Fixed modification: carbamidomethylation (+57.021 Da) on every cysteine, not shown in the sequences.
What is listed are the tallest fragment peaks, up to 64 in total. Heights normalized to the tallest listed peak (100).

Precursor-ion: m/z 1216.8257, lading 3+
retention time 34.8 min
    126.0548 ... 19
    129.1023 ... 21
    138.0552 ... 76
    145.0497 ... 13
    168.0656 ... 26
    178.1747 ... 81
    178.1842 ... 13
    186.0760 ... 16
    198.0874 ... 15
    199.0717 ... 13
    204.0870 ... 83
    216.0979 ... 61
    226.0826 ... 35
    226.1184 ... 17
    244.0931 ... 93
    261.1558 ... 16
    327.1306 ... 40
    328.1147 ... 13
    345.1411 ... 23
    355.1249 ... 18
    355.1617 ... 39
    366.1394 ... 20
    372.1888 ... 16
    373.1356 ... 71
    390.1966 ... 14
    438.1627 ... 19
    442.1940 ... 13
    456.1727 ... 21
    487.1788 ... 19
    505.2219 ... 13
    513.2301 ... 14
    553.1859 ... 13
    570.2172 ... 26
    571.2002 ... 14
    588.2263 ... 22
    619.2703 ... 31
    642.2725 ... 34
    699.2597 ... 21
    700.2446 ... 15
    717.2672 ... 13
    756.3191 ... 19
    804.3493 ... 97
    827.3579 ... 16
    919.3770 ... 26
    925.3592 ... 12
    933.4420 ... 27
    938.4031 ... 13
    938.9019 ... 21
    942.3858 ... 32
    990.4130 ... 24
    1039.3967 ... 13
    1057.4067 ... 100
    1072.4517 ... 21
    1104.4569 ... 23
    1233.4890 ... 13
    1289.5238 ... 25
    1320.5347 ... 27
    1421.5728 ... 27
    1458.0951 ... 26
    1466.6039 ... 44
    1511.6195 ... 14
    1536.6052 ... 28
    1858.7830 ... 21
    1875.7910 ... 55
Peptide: NEENTEPGAESAENADDPNKDTSENADGQNDENK (99%)
PTMs: none
Chemical formula: C140H214N44O71
Calculated monoisotopic mass: 3647.4488 Da
Mass error: +1.8 ppm
Share of listed intensity explained: 64%
Bonds covered: 20 of 33
Source protein: Matrin-3 (Matr3, Q8K310)
Residues: 736-769
Organism: Mus musculus
Peak labels:
129.1023	y_1-H2O
216.0979	a_2
226.0826	b_2-H2O
226.1184	internal PGA
244.0931	b_2
261.1558	y_2
327.1306	internal DPN
328.1147	internal DDP
345.1411	a_3
355.1249	b_3-H2O
355.1617	internal EPGA
372.1888	y_3-H2O
373.1356	b_3
390.1966	y_3
442.1940	internal NTEP
487.1788	b_4
505.2219	y_4
513.2301	internal PGAESA
570.2172	b_5-H2O
571.2002	b_5-NH3
588.2263	b_5
619.2703	y_5
699.2597	b_6-H2O
700.2446	b_6-NH3
717.2672	b_6
804.3493	y_7
919.3770	y_8
925.3592	b_9-NH3
938.4031	y_17++
938.9019	y_17++ 13C
942.3858	b_9
990.4130	y_9
1104.4569	y_10
1233.4890	y_11
1289.5238	y_24++
1320.5347	y_12
1421.5728	y_13
1458.0951	y_28-NH3++
1466.6039	y_28++
1536.6052	y_14
1858.7830	y_17-NH3
1875.7910	y_17

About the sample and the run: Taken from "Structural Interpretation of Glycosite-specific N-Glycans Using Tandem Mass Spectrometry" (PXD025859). The sample: organism: Mus musculus; material: brain; treatment: hexosaminidase. Cleavage enzyme: trypsin. Precursors were fragmented using HCD; instrument: Orbitrap Fusion Lumos.